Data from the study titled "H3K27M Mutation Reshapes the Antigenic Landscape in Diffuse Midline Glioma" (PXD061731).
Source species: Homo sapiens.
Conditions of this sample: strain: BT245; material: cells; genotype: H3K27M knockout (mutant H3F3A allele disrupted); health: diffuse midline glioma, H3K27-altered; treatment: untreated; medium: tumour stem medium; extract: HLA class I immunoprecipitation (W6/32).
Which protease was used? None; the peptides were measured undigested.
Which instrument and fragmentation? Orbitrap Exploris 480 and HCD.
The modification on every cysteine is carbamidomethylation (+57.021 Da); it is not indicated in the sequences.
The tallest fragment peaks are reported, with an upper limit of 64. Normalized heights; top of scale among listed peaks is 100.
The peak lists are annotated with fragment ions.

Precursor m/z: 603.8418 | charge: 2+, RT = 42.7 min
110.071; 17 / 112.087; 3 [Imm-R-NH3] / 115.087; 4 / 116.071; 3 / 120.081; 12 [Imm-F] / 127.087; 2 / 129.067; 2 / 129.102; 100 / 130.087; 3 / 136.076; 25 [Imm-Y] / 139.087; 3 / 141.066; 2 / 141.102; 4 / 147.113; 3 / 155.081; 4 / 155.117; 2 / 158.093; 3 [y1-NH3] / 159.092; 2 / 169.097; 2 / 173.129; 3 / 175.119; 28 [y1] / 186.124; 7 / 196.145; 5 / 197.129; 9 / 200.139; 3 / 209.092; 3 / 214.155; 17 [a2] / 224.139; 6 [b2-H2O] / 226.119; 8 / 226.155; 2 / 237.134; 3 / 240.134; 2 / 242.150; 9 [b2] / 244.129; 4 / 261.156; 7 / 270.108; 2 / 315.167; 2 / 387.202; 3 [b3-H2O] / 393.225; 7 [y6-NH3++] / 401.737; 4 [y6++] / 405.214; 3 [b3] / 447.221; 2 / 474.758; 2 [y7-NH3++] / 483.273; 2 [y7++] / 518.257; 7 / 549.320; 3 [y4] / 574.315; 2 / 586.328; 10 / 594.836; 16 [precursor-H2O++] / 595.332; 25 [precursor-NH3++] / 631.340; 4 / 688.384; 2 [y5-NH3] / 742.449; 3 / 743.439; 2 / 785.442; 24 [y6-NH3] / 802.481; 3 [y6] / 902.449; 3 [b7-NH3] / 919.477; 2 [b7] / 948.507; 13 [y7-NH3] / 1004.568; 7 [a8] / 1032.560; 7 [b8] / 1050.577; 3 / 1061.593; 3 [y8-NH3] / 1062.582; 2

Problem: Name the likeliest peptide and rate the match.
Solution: QLYPRNFLR
Certainty: confident, 99%